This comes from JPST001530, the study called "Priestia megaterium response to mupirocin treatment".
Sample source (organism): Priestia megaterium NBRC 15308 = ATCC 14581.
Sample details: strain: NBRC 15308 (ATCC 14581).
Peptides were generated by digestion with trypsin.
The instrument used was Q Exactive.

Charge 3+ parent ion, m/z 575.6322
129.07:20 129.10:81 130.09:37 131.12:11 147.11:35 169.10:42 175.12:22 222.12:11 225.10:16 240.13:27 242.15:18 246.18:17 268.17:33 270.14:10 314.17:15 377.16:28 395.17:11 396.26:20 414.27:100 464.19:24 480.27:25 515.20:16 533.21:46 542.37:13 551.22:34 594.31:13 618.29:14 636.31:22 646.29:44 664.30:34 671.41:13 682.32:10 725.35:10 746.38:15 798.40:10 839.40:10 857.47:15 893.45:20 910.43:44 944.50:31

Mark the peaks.
129.10 y1-18, 130.09 y1-17, 147.11 y1, 246.18 y2, 268.17 PAV internal, 377.16 b3-18, 395.17 b3, 396.26 y4-18, 414.27 y4, 464.19 b4-18, 542.37 y5, 551.22 b5-18, 664.30 b6-18, 671.41 y6, 682.32 b6, 857.47 y8, 944.50 y9

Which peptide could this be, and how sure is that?
EQHSSIVSGEEKPAVK
Est. probability: 0.99

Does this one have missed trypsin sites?
No, none.

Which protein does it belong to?
DAK2 domain fusion YloV family protein (BG04_1146, A0A0B6AIX0), residues 318 to 333.

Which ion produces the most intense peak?
m/z 414.27 represents y4, namely the last 4 residues (PAVK), charge 1+.